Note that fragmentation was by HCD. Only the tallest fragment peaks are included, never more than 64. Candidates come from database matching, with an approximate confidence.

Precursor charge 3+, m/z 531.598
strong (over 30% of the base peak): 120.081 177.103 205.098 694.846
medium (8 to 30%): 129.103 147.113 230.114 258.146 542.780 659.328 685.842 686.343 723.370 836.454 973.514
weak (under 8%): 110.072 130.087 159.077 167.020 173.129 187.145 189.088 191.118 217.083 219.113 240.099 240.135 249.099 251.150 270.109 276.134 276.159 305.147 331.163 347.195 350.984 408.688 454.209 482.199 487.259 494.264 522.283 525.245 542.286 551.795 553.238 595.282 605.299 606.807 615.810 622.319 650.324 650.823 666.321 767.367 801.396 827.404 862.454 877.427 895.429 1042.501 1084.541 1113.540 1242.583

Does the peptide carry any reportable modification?
No modification to report.

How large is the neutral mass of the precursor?
1591.772 Da, where the mass equals 3 times (m/z − 1.00728).

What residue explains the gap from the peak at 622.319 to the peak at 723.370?
gap=101.051; residue=threonine (T); residue mass=101.048

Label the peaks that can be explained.
110.07,Imm-H
120.08,Imm-F
129.10,y1-H2O
130.09,y1-NH3
147.11,y1
159.08,int AS
177.10,a2
189.09,int SE-CO
191.12,int FA-CO
205.10,b2
217.08,int SE
219.11,int FA
230.11,int TQ
251.15,int HL
258.15,y2-H2O
276.13,b3
276.16,y2
347.20,y3
482.20,int SEQH
487.26,y8++
494.26,y4
542.29,y9-H2O++
542.78,y9-NH3++
605.30,y5-NH3
606.81,y10-H2O++
615.81,y10++
622.32,y5
650.32,y11-H2O++
650.82,y11-NH3++
685.84,y12-H2O++
686.34,y12-NH3++
694.85,y12++
723.37,y6
836.45,y7
973.51,y8
1084.54,y9-NH3

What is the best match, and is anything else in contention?
GFASEQHLTQFAEK 99%

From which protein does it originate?
Homer protein homolog 3 (HOMER3, Q9NSC5), residues 92 to 105.